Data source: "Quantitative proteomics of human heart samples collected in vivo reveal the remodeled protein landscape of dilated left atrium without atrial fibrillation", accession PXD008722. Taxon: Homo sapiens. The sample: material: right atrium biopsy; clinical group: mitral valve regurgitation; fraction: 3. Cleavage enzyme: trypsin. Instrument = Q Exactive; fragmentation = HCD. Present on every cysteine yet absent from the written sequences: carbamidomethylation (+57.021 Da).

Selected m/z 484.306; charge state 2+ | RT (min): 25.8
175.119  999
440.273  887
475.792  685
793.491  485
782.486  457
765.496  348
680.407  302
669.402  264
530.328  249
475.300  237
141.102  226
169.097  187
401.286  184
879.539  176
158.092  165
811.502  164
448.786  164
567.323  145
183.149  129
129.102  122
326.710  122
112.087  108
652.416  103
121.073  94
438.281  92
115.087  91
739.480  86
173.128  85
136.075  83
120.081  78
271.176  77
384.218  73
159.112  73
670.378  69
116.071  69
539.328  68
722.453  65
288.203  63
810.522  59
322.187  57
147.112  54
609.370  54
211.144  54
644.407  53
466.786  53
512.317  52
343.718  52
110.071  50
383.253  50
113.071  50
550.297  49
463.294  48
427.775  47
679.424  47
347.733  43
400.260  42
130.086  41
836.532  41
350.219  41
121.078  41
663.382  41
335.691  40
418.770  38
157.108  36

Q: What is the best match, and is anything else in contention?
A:
- APLRELLR [99%]

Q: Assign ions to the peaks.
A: 175.119 [y1 +R], 288.203 [y2 +L], 401.286 [y3 +L], 530.328 [y4 +E], 343.718 [y5^2 +R], 400.260 [y6^2 +L], 448.786 [y7^2 +P], 169.097 [b2 +AP], 438.281 [b4 +LR], 567.323 [b5 +E], 680.407 [b6 +L], 793.491 [b7 +L], 157.108 [y1-H2O], 158.092 [y1-NH3], 271.176 [y2-NH3], 512.317 [y4-H2O], 669.402 [y5-NH3], 782.486 [y6-NH3], 879.539 [y7-NH3], 440.273 [y7-NH3^2], 550.297 [b5-NH3], 663.382 [b6-NH3], 141.102 [a2], 539.328 [a5], 652.416 [a6], 765.496 [a7], 475.300 [p-H2O^2], 475.792 [p-NH3^2], 183.149 [int(PL-CO)], 211.144 [int(PL)], 609.370 [int(PLREL)], 722.453 [int(PLRELL)], 112.087 [R-NH3 immonium]

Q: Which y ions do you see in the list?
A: y1, y2, y3, y4, y5, y6 and y7.

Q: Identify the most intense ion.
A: Peak m/z 175.119 -> y1: the last residue (R), charge 1+.